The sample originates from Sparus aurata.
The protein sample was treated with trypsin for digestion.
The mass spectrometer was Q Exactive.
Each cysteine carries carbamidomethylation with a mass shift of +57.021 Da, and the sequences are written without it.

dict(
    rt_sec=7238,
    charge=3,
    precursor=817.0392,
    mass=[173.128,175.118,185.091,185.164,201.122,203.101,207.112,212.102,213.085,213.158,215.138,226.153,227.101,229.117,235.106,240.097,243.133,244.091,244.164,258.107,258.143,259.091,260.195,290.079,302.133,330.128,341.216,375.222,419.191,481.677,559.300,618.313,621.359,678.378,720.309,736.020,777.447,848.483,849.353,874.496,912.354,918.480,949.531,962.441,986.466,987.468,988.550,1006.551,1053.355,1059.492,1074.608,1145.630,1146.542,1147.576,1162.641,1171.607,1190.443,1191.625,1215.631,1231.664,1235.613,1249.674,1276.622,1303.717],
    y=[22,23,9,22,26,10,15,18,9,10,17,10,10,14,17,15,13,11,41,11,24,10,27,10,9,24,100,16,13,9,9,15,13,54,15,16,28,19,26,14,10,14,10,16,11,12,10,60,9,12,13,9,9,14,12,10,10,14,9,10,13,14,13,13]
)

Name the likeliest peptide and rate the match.
TTCESGEQCFSGVGTAVGFVDIK
Match probability: 99%

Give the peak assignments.
185.091 b2-H2O
203.101 b2
258.143 internal VGT
260.195 y2
375.222 y3
419.191 internal GFVD
621.359 y5
678.378 y6
777.447 y7
848.483 y8
949.531 y9
988.550 y10-H2O
1006.551 y10
1053.355 b9
1162.641 y12
1231.664 y13-H2O
1249.674 y13

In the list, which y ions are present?
y2, y3, y5, y6, y7, y8, y9, y10, y12 and y13.